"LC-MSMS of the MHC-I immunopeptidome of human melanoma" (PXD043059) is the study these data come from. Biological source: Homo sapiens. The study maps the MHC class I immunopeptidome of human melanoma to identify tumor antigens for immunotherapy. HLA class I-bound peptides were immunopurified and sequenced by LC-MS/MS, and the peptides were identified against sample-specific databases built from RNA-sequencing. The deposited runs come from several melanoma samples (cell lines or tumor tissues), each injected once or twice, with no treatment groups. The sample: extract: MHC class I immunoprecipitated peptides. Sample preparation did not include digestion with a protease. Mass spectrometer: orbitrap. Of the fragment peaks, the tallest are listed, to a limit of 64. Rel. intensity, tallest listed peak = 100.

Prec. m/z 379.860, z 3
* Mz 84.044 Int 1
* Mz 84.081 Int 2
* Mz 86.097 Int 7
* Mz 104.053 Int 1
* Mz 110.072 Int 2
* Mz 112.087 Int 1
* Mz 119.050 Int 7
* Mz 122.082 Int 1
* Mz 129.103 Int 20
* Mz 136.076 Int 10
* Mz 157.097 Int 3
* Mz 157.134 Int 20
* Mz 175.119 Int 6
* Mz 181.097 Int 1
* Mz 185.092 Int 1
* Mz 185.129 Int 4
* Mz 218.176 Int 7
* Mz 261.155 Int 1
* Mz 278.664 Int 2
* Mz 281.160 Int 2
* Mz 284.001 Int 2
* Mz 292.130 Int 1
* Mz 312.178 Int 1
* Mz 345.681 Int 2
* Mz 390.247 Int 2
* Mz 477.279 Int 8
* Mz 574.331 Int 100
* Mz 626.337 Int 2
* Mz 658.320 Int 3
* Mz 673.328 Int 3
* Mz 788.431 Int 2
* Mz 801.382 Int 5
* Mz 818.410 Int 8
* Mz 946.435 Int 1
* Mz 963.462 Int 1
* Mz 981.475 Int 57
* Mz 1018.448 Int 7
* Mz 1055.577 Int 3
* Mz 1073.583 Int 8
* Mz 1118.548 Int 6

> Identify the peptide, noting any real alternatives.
{"GVYQETRER": "very high"}

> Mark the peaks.
  175.12 y1
  281.16 y4²⁺
  345.68 y5²⁺
  818.41 y6
  981.48 y7
  157.10 b2
  963.46 b8
  673.33 y5-NH3
  801.38 y6-NH3
  946.44 b8-NH3
  129.10 a2
  84.04 immonium E-H2O
  112.09 immonium R-NH3
  136.08 immonium Y

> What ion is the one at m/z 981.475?
mz=981.475; ion=y7; description=the last 7 residues (YQETRER), charge 1+

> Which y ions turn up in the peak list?
y1, y4, y5, y6 and y7.

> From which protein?
CD2 antigen cytoplasmic tail-binding protein 2 (CD2BP2, O95400), residues 216 to 224.